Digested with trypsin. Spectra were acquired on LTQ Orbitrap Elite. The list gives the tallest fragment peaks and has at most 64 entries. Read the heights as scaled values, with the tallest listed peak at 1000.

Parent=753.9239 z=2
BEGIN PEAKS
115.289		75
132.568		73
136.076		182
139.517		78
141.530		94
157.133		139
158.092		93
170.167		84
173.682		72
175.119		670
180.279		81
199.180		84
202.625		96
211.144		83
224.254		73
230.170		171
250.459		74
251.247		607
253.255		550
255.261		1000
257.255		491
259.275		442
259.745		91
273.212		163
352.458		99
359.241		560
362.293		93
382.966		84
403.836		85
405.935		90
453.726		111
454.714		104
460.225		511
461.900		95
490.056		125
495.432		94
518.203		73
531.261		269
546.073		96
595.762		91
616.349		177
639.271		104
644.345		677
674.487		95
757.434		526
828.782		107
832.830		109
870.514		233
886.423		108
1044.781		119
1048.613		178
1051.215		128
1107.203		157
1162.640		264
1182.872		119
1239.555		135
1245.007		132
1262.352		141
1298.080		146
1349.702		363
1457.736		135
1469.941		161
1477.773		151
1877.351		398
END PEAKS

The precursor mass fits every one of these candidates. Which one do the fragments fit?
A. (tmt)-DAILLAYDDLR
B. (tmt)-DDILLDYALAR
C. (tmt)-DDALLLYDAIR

Candidate C, (tmt)-DDALLLYDAIR.

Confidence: near certain, 99%
Peak labels:
m/z 136.076: imm(Y)
m/z 158.092: y1-NH3
m/z 175.119: y1
m/z 230.170: tag ion
m/z 359.241: y3
m/z 460.225: b2
m/z 531.261: b3
m/z 616.349: a4
m/z 644.345: b4
m/z 757.434: b5
m/z 870.514: b6
m/z 1162.640: y10